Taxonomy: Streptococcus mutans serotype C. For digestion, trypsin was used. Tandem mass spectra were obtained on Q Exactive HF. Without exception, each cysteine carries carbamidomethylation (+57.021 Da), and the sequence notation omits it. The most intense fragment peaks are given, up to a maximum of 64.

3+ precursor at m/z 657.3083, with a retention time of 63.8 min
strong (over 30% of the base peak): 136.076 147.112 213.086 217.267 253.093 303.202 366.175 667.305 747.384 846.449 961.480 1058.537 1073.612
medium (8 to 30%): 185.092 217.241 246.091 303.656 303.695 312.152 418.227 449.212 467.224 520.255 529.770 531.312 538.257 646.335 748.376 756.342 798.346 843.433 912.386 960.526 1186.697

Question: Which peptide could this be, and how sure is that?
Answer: DHITAEMNPDVTDIDGVK [firm]

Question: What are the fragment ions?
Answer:
- b6, 667.305
- b2, 253.093
- y7, 747.384
- b3, 366.175
- y10, 1058.537
- int. PD, 213.086
- y8, 846.449
- y9, 961.480
- y3, 303.202
- y1, 147.112
- b5-H2O, 520.255
- b4, 467.224
- b5, 538.257
- b7, 798.346
- b8, 912.386
- y5, 531.312
- y6, 646.335
- y4, 418.227
- y10^2, 529.770
- int. MN, 246.091
- b4-H2O, 449.212
- int. PD-CO, 185.092
- int. PDV, 312.152

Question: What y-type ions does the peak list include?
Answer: y1, y3, y4, y5, y6, y7, y8, y9 and y10.

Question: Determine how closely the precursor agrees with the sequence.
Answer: The deviation from the calculated m/z of 657.3106 is -3.4 ppm.

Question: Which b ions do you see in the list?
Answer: b2, b3, b4, b5, b6, b7 and b8.